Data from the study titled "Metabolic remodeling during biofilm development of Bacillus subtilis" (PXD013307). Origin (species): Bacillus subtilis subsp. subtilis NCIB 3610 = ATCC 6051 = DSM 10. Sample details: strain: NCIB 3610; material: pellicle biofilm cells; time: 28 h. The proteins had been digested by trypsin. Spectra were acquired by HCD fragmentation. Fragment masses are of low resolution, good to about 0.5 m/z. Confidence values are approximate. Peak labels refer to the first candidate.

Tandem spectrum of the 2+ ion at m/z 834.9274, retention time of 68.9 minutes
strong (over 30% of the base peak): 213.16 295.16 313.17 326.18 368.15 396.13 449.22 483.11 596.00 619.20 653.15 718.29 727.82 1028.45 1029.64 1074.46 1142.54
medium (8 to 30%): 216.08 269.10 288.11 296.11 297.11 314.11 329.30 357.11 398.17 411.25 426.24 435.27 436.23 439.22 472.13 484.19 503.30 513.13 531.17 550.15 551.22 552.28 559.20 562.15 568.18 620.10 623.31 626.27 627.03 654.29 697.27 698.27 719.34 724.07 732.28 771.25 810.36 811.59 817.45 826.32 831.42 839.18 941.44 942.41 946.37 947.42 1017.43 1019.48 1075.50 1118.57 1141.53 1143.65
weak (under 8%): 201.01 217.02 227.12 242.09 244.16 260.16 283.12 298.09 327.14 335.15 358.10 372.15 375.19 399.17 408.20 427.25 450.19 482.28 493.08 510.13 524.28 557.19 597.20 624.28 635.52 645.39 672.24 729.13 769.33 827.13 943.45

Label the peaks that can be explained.
288.11 -> y2 | 435.27 -> y3 | 550.15 -> y4 | 697.27 -> y5 | 810.36 -> y6 | 941.44 -> y7 | 1028.45 -> y8 | 1141.53 -> y9 | 635.52 -> y10++ | 727.82 -> y12++ | 216.08 -> b2 | 313.17 -> b3 | 295.16 -> b3-H2O | 510.13 -> b5-H2O | 623.31 -> b6-H2O | 372.15 -> a4 | 831.42 -> a8

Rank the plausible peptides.
  NTPSQLSMLFDFLR (99%)

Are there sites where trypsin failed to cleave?
None present.

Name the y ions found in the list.
y2, y3, y4, y5, y6, y7, y8, y9, y10 and y12.

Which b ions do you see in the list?
b2 and b3.

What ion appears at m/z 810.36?
The ion y6 accounts for m/z 810.36: the last 6 residues (LFDFLR), charge 1+.